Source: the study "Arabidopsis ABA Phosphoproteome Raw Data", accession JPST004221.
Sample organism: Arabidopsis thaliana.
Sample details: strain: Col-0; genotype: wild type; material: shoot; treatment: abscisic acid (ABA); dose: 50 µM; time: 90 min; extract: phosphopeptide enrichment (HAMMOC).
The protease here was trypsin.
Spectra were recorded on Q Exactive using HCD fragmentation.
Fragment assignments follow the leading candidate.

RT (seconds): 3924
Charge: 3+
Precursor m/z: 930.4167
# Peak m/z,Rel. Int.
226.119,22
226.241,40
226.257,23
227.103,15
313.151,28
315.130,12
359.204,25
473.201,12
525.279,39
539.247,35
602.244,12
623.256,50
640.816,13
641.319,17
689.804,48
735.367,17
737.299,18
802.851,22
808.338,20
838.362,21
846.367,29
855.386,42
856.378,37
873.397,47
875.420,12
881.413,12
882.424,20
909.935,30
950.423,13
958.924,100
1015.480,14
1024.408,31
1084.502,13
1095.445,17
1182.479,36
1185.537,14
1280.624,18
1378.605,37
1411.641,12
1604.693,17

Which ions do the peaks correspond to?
{"y(3) +PSR": 359.204, "y(5) +PS(ph)": 623.256, "y(6) +N": 737.299, "y(7) +A": 808.338, "y(9) +SE": 1024.408, "y(10) +A": 1095.445, "y(11) +S": 1182.479, "y(13) +PV": 1378.605, "y(13)^2": 689.804, "y(15) +PE": 1604.693, "y(15)^2": 802.851, "y(16)^2 +S": 846.367, "y(18)^2 +PQ": 958.924, "y(19)^2 +L": 1015.480, "b(5)": 473.201, "b(6) +E": 602.244, "b(9) +ASL": 873.397, "b(12) +PQS": 1185.537, "b(14) +PE": 1411.641, "y(5)-H3PO4": 525.279, "y(11)-H3PO4": 1084.502, "y(13)-H3PO4": 1280.624, "y(13)-H3PO4^2": 640.816, "y(18)-H3PO4^2": 909.935, "y(18)-NH3^2": 950.423, "b(9)-H2O": 855.386, "b(9)-NH3": 856.378, "internal PQ": 226.119, "internal PE": 227.103, "internal PQS": 313.151, "internal ANE": 315.130, "internal PQSPE": 539.247, "y(13)-H3PO4^2 M+1": 641.319}

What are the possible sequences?
EASANEASLPQSPEPVSASEANPS(ph)PSR
Chance of being right: 0.98

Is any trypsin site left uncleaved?
The peptide contains none.